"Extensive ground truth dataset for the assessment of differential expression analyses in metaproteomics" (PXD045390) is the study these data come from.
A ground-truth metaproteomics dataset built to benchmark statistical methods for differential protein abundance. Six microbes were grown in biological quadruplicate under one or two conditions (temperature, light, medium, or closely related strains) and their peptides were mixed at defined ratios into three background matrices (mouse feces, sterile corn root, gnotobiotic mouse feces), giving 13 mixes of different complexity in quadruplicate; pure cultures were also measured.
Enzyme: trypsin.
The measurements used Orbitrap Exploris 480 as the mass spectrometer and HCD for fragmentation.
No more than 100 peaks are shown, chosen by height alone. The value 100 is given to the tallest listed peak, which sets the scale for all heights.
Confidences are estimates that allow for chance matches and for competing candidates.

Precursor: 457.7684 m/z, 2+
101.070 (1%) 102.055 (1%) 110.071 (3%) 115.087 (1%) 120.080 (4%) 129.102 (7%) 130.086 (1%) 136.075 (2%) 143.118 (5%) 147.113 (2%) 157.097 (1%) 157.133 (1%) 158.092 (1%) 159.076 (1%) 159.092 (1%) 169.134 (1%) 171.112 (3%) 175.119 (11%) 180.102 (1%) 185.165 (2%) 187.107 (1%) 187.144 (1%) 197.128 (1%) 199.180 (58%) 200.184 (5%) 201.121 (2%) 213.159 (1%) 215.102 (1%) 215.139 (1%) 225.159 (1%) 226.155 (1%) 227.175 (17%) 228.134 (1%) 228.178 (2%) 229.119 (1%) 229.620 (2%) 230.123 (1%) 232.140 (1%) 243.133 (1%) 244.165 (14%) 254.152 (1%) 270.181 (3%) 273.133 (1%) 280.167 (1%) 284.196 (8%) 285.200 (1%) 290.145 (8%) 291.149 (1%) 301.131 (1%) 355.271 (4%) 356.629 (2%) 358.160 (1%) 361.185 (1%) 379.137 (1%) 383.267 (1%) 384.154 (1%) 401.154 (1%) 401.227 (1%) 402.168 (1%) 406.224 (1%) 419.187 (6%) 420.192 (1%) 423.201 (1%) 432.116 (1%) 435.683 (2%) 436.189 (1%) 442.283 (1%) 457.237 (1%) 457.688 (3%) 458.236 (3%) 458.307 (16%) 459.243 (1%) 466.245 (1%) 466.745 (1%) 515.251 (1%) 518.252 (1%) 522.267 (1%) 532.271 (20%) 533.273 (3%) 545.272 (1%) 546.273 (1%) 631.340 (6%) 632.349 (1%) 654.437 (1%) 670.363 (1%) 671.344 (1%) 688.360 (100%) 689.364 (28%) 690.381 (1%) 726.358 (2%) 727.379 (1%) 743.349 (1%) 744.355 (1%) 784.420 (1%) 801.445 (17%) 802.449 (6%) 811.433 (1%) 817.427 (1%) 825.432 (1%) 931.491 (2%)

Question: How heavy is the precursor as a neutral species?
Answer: Multiplying (m/z − 1.00728) by 2 gives a neutral mass of 913.522 Da.

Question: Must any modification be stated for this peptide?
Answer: None to report.

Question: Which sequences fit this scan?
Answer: LLGVLEDR (prob. 0.99)

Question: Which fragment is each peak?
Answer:
  175.119 y1 +R
  290.145 y2 +D
  419.187 y3 +E
  532.271 y4 +L
  631.340 y5 +V
  688.360 y6 +G
  801.445 y7 +L
  401.227 y7^2
  227.175 b2 +LL
  284.196 b3 +G
  383.267 b4 +V
  158.092 y1-17
  784.420 y7-17
  199.180 a2
  355.271 a4
  129.102 internal-GV-28
  143.118 internal-LG-28
  157.097 internal-GV
  171.112 internal-LG
  185.165 internal-VL-28
  213.159 internal-VL
  215.139 internal-LE-28
  243.133 internal-LE
  270.181 internal-LGV
  358.160 internal-LED
  102.055 Imm-E
  200.184 a2 13C
  228.178 b2 13C
  285.200 b3 13C
  291.149 y2 13C
  420.192 y3 13C
  533.273 y4 13C
  632.349 y5 13C
  689.364 y6 13C
  802.449 y7 13C
Further peaks fit a co-eluting peptide: DGLHVFGVSPEGR [z=3] - y2 232.140, b4 423.201, y4 458.236, b5 522.267, b7 726.358